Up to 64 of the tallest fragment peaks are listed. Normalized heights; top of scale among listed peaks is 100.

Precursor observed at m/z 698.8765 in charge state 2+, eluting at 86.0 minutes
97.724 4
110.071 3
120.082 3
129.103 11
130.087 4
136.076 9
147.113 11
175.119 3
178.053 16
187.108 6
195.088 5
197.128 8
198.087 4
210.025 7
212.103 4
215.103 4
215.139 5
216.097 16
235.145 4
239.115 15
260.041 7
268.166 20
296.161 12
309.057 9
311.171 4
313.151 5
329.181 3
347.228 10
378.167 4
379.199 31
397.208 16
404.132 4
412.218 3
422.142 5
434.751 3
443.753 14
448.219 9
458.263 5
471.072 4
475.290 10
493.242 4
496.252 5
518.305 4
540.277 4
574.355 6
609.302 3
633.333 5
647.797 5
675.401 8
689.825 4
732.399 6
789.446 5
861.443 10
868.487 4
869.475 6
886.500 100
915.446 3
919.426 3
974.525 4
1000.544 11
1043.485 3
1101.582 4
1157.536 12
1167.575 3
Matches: {"(pyro)-QAITNPNTVQSIK": "near certain, 99%"}
Theoretical neutral mass: 1395.7358 Da | Precursor mass error: +1.9 ppm | Protein match: Chaperone protein DnaK (dnaK, P45554) | Location: 56-68 | Species: Staphylococcus aureus | Measured neutral mass: 1395.738 Da | Residues whose order the peaks leave open: Q1-I3, S11-I12
Ion assignments: 147.113: y1, 347.228: y3, 475.290: y4, 574.355: y5, 675.401: y6, 789.446: y7, 886.500: y8, 443.753: y8²⁺, 1000.544: y9, 1101.582: y10, 296.161: b3, 397.208: b4, 129.103: y1-H2O, 130.087: y1-NH3, 458.263: y4-NH3, 868.487: y8-H2O, 869.475: y8-NH3, 434.751: y8-H2O²⁺, 379.199: b4-H2O, 493.242: b5-H2O, 268.166: a3, 197.128: int IT-H2O, 198.087: int TN-H2O, 212.103: int NP, 215.139: int IT, 216.097: int TN, 311.171: int ITN-H2O, 313.151: int TNP, 329.181: int ITN, 412.218: int PNTV, 540.277: int PNTVQ

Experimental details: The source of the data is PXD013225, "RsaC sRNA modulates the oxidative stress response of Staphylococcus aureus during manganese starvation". Taxonomy: Staphylococcus aureus. enzyme=trypsin.